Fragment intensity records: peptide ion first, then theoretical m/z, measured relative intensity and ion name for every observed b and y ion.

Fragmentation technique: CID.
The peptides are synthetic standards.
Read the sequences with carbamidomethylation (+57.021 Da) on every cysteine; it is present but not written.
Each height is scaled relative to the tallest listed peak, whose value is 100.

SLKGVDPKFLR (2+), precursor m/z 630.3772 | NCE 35
288.203 (2) y2+; 329.218 (2) b3+;
330.713 (2) y5++; 386.240 (4) b4+;
435.271 (3) y3+; 466.272 (9) y8++;
485.308 (9) b5+; 530.319 (62) y9++;
586.861 (5) y10++; 600.335 (48) b6+;
660.419 (100) y5+; 775.446 (19) y6+;
874.515 (7) y7+; 931.536 (45) y8+;
1059.631 (5) y9+; 1085.635 (3) b10+

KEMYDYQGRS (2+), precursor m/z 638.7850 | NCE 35
258.145 (8) b2+; 389.185 (7) b3+;
447.231 (2) y4+; 510.216 (2) y8++;
552.249 (8) b4+; 574.737 (1) y9++;
586.264 (7) b9++; 610.294 (100) y5+;
667.276 (51) b5+; 725.321 (32) y6+;
830.339 (1) b6+; 888.385 (40) y7+;
1019.425 (68) y8+; 1148.468 (52) y9+

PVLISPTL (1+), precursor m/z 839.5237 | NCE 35
310.213 (24) b3+; 330.202 (28) y3+;
417.234 (39) y4+; 423.297 (21) b4+;
510.329 (100) b5+; 530.318 (9) y5+;
607.381 (9) b6+; 643.403 (13) y6+;
708.429 (22) b7+; 742.471 (2) y7+

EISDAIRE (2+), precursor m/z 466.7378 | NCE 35
148.060 (3) y1+; 243.134 (7) b2+;
302.158 (1) y5++; 304.162 (100) y2+;
345.674 (17) y6++; 393.211 (5) b7++;
402.217 (3) y7++; 417.246 (29) y3+;
445.193 (8) b4+; 488.283 (17) y4+;
516.230 (3) b5+; 603.310 (11) y5+;
629.314 (1) b6+; 690.342 (33) y6+;
785.415 (52) b7+; 803.426 (56) y7+